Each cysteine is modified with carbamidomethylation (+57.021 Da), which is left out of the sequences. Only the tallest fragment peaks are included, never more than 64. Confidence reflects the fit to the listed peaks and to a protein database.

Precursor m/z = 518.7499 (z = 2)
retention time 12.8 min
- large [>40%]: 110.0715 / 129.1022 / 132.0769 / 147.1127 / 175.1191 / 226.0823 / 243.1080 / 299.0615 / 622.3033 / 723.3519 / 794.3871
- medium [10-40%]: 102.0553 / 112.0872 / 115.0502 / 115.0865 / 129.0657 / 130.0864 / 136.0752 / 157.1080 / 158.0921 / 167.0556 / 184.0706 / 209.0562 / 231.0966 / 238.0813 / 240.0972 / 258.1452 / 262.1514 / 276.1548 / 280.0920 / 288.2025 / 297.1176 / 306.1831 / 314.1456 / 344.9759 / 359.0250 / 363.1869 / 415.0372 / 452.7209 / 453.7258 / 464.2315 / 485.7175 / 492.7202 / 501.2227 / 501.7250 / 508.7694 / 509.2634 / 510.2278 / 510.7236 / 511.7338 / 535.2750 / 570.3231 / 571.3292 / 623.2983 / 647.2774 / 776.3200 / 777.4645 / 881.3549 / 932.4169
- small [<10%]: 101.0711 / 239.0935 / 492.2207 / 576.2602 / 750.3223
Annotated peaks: y1 +K 147.1127; y2 +E 276.1548; y3 +S 363.1869; y4 +T 464.2315; y5 +A 535.2750; y6 +S 622.3033; y7 +T 723.3519; y8 +A 794.3871; b2 +NQ 243.1080; b3 +A 314.1456; y1-H2O 129.1022; y1-NH3 130.0864; y2-H2O 258.1452; y9-H2O++ 452.7209; b2-NH3 226.0823; b3-NH3 297.1176; imm. Q 101.0711; imm. E 102.0553
Possible sequences:
1) NQATSATSEK (confidence 0.99)
Modified residues: none | Calculated monoisotopic mass: 1035.4833 Da | Error: +1.9 ppm | Observed mass: 1035.485 Da | Order not shown by the fragments: N1-Q2

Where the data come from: Taxonomy: Homo sapiens. Sample conditions: material: cell line; strain: DOV13. Digestion of the proteins employed trypsin. Ion dissociation was performed by HCD.